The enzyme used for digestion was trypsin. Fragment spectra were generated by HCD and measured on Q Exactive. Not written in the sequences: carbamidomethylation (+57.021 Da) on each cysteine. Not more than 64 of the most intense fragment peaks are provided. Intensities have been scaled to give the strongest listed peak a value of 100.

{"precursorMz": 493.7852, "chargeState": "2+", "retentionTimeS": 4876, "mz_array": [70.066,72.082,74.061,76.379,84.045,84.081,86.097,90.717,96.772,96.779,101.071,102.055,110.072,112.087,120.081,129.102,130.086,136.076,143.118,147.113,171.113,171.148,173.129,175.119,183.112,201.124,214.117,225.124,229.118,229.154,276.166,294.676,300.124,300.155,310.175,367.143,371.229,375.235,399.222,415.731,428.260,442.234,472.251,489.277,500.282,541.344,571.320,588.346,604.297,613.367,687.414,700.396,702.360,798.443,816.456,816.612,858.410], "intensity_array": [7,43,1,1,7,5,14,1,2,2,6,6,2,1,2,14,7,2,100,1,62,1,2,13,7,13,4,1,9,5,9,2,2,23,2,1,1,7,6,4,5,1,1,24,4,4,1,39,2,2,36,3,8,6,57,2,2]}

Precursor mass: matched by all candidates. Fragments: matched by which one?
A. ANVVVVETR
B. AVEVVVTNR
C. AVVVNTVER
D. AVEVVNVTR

D.

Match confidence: 99%
Annotated peaks: 175.119 is y1 +R, 276.166 is y2 +T, 375.235 is y3 +V, 489.277 is y4 +N, 588.346 is y5 +V, 294.676 is y5^2, 687.414 is y6 +V, 816.456 is y7 +E, 171.113 is b2 +AV, 300.155 is b3 +E, 399.222 is b4 +V, 472.251 is y4-NH3, 571.320 is y5-NH3, 798.443 is y7-H2O, 143.118 is a2, 371.229 is a4, 173.129 is int. VT-CO, 183.112 is int. VT-H2O, 201.124 is int. VT, 214.117 is int. VN, 229.118 is int. VE, 72.082 is immonium V, 74.061 is immonium T, 84.045 is immonium E-H2O, 102.055 is immonium E, 112.087 is immonium R-NH3